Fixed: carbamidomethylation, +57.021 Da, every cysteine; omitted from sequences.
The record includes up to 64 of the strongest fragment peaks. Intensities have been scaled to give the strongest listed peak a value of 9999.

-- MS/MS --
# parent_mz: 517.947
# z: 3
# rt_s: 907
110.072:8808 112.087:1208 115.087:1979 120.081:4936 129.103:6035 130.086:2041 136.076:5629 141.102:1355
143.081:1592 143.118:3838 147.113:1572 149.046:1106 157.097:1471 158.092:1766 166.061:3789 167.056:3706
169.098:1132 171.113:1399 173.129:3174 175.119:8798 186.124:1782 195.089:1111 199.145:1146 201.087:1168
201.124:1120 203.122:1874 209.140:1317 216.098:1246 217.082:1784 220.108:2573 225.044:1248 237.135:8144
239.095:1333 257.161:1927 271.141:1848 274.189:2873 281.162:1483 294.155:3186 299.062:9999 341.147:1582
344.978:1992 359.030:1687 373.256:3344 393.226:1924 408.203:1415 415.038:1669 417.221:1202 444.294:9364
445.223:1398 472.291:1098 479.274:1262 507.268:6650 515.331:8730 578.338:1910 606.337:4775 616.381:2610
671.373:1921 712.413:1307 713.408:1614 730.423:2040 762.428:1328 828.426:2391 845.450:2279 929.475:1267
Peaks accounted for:
m/z 444.294: y4
m/z 110.072: Imm-H
m/z 175.119: y1
m/z 515.331: y5
m/z 237.135: b2
m/z 507.268: b5
m/z 129.103: internal GV-CO
m/z 606.337: b6
m/z 143.118: internal AV-CO
m/z 373.256: y3
m/z 294.155: b3
m/z 173.129: internal VT-CO
m/z 274.189: y2
m/z 616.381: y6
m/z 828.426: y8-NH3
m/z 845.450: y8
m/z 730.423: y7
m/z 115.087: internal AA-CO
m/z 257.161: y2-NH3
m/z 393.226: b4
m/z 578.338: a6
m/z 271.141: internal GVN
m/z 217.082: internal TD
m/z 158.092: y1-NH3
m/z 143.081: internal AA
m/z 157.097: internal GV
m/z 408.203: internal HGVN
m/z 171.113: internal AV
m/z 209.140: a2
m/z 712.413: y7-H2O
m/z 929.475: y9-NH3
m/z 479.274: a5
m/z 216.098: internal NT
m/z 112.087: Imm-R-NH3
m/z 199.145: internal VV
m/z 201.124: internal VT
m/z 195.089: internal HG
Putative peptide: VHGVNVTDNTAAVVR - 0.99
Theoretical neutral mass: 1550.8165 Da
Intensity explained: 65%
Cleavages seen: 13 of 14
Source protein: Methylenetetrahydrofolate reductase (metF, A0A0K2G846)
Residues: 46-60
Residues whose order the peaks leave open: V1-H2

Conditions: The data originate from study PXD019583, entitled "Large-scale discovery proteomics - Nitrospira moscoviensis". organism=Nitrospira moscoviensis. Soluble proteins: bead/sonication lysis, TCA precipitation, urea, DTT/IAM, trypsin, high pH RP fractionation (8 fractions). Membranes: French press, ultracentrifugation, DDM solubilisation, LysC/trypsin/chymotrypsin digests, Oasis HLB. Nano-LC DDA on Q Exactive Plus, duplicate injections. Experimental condition: strain: M-1; genome: NZ_CP011801.1; material: cells; medium: NOB mineral salts medium with nitrite; setting: membrane bioreactor, steady state; extract: membrane protein fraction (DDM solubilised). enzyme=trypsin.